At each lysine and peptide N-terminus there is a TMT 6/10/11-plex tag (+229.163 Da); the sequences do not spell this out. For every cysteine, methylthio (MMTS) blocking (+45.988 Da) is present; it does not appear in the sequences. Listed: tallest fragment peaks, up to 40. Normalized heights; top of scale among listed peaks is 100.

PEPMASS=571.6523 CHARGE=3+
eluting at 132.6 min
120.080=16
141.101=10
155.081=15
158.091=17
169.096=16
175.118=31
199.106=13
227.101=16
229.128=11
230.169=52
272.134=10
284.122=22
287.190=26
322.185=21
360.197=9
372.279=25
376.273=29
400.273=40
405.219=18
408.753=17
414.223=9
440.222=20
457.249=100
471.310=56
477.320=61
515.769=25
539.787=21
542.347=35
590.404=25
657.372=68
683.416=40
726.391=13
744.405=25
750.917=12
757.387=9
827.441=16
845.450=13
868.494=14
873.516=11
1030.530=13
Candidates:
  GIAADSTNALLPANR: high, 99%
Chemical formula: C70[13C]4H126N21[15N]O24; Share of listed intensity explained: 66%; Bond coverage: 11 of 14; Source protein: RNA polymerase II-associated protein 3 (Rpap3, Q68FQ7); Protein's organism: Rattus norvegicus; Precursor neutral mass: 1711.935 Da
Ions assigned: y1 at 175.118 | y3 at 360.197 | y4 at 457.249 | y4^2 at 229.128 | y6 at 683.416 | y8 at 868.494 | b1 at 287.190 | b2 at 400.273 | b3 at 471.310 | b4 at 542.347 | b5 at 657.372 | b6 at 744.405 | b7 at 845.450 | b9 at 1030.530 | y1-NH3 at 158.091 | y2-NH3 at 272.134 | y4-NH3 at 440.222 | b6-H2O at 726.391 | b7-H2O at 827.441 | a2 at 372.279 | int. PA-CO at 141.101 | int. PA at 169.096 | whole tag at 230.169

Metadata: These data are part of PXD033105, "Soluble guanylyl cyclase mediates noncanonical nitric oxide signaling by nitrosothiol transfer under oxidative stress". Organisms in this study: Mus musculus and Rattus norvegicus. The protease here was trypsin. Data acquired on Q Exactive HF.